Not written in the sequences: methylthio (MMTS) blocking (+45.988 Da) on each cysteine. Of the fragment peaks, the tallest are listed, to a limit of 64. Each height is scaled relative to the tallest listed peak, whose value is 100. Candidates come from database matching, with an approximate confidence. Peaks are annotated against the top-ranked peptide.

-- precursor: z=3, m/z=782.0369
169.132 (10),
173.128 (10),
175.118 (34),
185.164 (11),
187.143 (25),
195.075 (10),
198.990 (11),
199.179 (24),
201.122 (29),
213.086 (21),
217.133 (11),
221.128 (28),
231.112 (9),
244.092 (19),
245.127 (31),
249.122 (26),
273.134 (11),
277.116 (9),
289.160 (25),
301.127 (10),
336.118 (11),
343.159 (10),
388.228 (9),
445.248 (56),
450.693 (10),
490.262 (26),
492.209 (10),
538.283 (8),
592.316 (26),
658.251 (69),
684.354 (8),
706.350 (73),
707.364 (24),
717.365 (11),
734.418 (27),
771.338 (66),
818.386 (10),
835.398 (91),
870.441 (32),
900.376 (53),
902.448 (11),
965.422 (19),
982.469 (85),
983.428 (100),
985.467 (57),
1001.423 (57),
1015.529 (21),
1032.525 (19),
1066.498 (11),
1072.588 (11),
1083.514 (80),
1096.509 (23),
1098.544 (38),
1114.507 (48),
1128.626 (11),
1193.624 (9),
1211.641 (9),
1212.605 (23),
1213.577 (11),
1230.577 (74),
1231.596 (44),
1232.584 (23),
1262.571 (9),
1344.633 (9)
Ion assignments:
- 175.12: y1
- 289.16: y2
- 388.23: y3
- 445.25: y4
- 592.32: y5
- 706.35: y6
- 835.40: y7
- 982.47: y8
- 1083.51: y9
- 1230.58: y10
- 301.13: b2
- 658.25: b5
- 771.34: b6
- 900.38: b7
- 450.69: b7^2
- 1001.42: b8
- 1114.51: b9
- 1066.50: y9-17
- 492.21: b8-18^2
- 1096.51: b9-18
- 273.13: a2
- 221.13: FT-28 internal
- 231.11: FT-18 internal
- 244.09: NE internal
- 249.12: FT internal
- 277.12: FE internal
First choice: HYNNEIETLFTFENFGVNR (0.99)
Modified residues: none | Mass error: -1.3 ppm | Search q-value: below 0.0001 | Protein's organism: Saccharomyces cerevisiae | Neutral mass: 2343.089 Da

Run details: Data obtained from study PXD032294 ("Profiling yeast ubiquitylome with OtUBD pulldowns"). Sample: Saccharomyces cerevisiae. Sample conditions: material: whole cell lysate, affinity pulldown eluate; medium: YPD; time: mid-exponential phase. The peptides come from proteins digested with trypsin. These spectra were measured on Q Exactive.